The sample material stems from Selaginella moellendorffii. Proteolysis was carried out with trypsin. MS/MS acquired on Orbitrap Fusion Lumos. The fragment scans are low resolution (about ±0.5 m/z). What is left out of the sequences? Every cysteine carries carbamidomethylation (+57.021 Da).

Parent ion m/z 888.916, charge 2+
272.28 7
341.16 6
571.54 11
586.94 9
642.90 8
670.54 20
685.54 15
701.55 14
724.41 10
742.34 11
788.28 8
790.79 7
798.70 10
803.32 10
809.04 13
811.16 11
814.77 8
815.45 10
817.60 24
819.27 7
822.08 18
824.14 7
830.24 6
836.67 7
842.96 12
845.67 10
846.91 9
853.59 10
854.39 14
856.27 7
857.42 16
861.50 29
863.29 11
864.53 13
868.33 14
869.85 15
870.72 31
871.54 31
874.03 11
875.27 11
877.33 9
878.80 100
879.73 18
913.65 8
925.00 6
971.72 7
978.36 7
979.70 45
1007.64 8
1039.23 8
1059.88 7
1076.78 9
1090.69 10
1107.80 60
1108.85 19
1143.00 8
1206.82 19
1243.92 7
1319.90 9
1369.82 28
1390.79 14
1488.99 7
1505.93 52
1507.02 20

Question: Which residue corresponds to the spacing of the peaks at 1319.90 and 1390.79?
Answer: Taking the difference yields 70.89, in agreement with alanine (A), residue mass 71.04.

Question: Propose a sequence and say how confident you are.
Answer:
1. FFIYVQDYNEADPR	99%

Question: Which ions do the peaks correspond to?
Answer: 272.28: y2 | 571.54: b4 | 670.54: b5 | 685.54: y11++ | 701.55: y6 | 742.34: y12++ | 798.70: b6 | 864.53: y7 | 913.65: b7 | 979.70: y8 | 1059.88: b8-NH3 | 1076.78: b8 | 1090.69: y9-NH3 | 1107.80: y9 | 1108.85: y9 M+1 | 1206.82: y10 | 1319.90: b10 | 1369.82: y11 | 1390.79: b11 | 1488.99: b12-NH3 | 1505.93: b12 | 1507.02: b12 M+1

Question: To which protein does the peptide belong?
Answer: Guanosine nucleotide diphosphate dissociation inhibitor (SELMODRAFT_271917, D8SVI5), residues 142 to 155; the same sequence is also encoded elsewhere (other genes: 1).

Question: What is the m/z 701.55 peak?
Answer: m/z 701.55 represents y6, namely the last 6 residues (NEADPR), charge 1+.

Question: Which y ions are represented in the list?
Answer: y2, y6, y7, y8, y9, y10, y11 and y12.